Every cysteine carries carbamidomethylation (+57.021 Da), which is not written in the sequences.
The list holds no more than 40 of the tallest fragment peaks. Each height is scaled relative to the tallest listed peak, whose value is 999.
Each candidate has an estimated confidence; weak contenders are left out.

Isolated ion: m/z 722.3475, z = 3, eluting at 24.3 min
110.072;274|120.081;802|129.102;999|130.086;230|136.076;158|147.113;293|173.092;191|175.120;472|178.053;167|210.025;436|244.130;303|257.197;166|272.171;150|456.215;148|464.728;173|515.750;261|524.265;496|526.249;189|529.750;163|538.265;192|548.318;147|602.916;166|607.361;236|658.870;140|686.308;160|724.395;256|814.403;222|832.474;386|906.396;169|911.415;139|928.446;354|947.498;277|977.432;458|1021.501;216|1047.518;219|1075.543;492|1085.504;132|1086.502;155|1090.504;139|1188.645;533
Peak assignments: 147.113 y1 +K | 526.249 y4 +SYE | 906.396 y7 +ENH | 977.432 y8 +A | 1090.504 y9 +L | 814.403 b7 | 928.446 b8 +N | 464.728 b8++ | 538.265 b9++ +F | 129.102 y1-H2O | 130.086 y1-NH3 | 911.415 b8-NH3 | 456.215 b8-NH3++ | 529.750 b9-NH3++ | 110.072 imm(H) | 120.081 imm(F) | 136.076 imm(Y)
Assignment: KAERDVDNFLAENHSYEK - 90%
Modifications: none
Formula: C93H141N27O33
Precursor mass error: +1.0 ppm
Cleavages seen: 7 of 17
Protein: Dynein axonemal heavy chain 7 (DNAH7, Q8WXX0)
Species: Homo sapiens
Order taken from the database: K1-D7, E12-H14, S15-E17

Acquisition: The sample originates from Homo sapiens. Sample conditions: material: ejaculated spermatozoa. The proteins underwent trypsin digestion. Fragmentation: HCD.